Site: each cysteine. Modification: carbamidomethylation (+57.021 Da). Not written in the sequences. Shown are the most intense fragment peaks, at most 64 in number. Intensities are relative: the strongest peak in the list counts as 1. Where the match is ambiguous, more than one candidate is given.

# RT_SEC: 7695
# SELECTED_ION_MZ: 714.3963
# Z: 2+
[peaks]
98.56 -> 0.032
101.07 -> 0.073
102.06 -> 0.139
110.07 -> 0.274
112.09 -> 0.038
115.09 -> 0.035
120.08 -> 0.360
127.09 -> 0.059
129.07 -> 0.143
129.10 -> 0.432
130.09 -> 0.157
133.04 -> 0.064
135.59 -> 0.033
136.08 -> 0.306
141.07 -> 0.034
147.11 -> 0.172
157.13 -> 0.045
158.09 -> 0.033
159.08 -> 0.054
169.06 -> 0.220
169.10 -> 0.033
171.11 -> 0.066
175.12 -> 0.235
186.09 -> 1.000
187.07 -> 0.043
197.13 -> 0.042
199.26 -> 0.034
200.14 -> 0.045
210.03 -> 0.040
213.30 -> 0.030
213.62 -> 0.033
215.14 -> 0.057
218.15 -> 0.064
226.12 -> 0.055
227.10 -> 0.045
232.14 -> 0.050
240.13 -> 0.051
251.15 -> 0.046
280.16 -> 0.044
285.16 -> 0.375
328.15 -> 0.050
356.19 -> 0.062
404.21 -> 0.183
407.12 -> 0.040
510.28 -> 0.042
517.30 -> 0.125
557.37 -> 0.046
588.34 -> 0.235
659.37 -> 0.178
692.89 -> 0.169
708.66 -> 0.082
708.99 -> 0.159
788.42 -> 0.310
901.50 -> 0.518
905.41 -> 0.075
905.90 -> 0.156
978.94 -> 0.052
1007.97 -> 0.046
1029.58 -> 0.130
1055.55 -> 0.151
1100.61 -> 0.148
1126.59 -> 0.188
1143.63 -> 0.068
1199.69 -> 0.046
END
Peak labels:
101.07	immonium Q
102.06	immonium E
129.10	y1-H2O+
130.09	y1-NH3+
147.11	y1+
158.09	a2+
159.08	int(GE-CO)
169.06	b2-NH3+
171.11	int(VA)
186.09	b2+
187.07	int(GE)
200.14	y2-H2O+
218.15	y2+
285.16	b3+
356.19	b4+
404.21	y4+
517.30	y5+
588.34	y6+
659.37	y7+
788.42	y8+
901.50	y9+
1126.59	y11-NH3+
1143.63	y11+
Potential peptides:
#1 GQVAK(+43.01)LEAALGEAK 0.98
Modified residues: carbamylation on K5
Calculated mass: 1426.7780 Da
Bond coverage: 11 of 13
Source protein: Prelamin-A/C (LMNA, P02545)
Residues: 167-180

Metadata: This sample is of Homo sapiens origin. Experimental condition: material: saphenous vein tissue; clinical group: normal saphenous vein; extract: 4 M guanidine hydrochloride extract. Cleavage enzyme: trypsin. Fragment ions were generated by HCD.